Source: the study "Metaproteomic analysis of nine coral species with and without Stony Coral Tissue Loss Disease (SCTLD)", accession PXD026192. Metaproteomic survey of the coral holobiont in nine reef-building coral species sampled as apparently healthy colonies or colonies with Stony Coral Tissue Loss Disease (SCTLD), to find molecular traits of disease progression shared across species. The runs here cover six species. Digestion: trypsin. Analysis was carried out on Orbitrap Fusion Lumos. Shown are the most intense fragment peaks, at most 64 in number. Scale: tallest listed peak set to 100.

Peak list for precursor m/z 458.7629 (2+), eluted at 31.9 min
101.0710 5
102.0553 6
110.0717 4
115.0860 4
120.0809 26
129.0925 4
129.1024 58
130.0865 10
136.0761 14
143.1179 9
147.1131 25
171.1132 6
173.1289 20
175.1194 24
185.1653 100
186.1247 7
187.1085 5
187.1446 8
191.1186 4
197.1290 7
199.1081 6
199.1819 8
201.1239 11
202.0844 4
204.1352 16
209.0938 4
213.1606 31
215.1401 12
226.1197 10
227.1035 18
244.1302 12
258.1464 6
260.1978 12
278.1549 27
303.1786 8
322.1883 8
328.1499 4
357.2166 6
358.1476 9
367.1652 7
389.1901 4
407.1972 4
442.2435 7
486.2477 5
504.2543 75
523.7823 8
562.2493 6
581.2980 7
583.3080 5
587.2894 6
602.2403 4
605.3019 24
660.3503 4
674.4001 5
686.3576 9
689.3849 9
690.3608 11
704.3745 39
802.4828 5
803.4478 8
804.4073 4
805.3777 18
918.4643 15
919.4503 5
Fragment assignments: y1 +K 147.1131 | y2 +M 278.1549 | y3 +E 407.1972 | y4 +P 504.2543 | y5 +T 605.3019 | y6 +V 704.3745 | y7 +V 803.4478 | b2 +LV 213.1606 | y1-H2O 129.1024 | y1-NH3 130.0865 | y3-H2O 389.1901 | y4-H2O 486.2477 | y5-H2O 587.2894 | y6-H2O 686.3576 | a2 185.1653 | int(TP-CO) 171.1132 | int(VT-CO) 173.1289 | int(TP) 199.1081 | int(VT) 201.1239 | int(PE-H2O) 209.0938 | int(PE) 227.1035 | int(TPE) 328.1499 | int(PEM) 358.1476 | immonium E 102.0553
Interpretation: LVVTPEMK
Chance of being right: 0.99
Mods: none; Elemental formula: C41H73N9O12S; Precursor mass error: +1.4 ppm; Intensity explained: 60%; Observed mass: 915.511 Da; Order not shown by the fragments: none